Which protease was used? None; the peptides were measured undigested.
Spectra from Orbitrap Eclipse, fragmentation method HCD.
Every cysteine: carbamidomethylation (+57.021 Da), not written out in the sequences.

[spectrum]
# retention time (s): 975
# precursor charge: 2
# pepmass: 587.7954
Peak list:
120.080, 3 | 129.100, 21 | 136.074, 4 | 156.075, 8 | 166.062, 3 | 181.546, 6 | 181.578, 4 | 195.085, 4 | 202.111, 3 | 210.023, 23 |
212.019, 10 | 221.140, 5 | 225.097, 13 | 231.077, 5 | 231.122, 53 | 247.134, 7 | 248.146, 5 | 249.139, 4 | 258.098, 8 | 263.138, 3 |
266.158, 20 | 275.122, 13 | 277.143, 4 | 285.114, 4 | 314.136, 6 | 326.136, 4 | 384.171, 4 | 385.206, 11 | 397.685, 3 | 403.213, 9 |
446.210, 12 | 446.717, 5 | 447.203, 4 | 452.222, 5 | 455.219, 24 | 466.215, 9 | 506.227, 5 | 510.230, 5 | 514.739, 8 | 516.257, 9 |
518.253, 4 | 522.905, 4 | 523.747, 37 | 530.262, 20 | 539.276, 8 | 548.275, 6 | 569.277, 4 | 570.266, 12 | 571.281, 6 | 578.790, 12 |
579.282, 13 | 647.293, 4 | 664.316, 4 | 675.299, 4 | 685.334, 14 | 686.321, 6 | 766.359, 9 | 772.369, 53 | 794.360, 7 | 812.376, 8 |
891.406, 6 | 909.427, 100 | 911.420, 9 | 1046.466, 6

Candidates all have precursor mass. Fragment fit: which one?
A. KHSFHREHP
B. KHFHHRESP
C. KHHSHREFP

Answer: C
A count of matched b and y ions gives 5 for A, 5 for B and 10 for C.

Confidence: 99%
Ions assigned:
120.080 imm F
225.097 int. HS
248.146 b2-H2O
249.139 b2-NH3
263.138 y2
266.158 b2
275.122 int. HH
385.206 b3-H2O
403.213 b3
446.210 y7-H2O++
455.219 y7++
514.739 y8-H2O++
518.253 int. HSHR
523.747 y8++
530.262 b8++
548.275 y4
578.790 p-H2O++
579.282 p-NH3++
685.334 y5
772.369 y6
891.406 y7-H2O
909.427 y7
1046.466 y8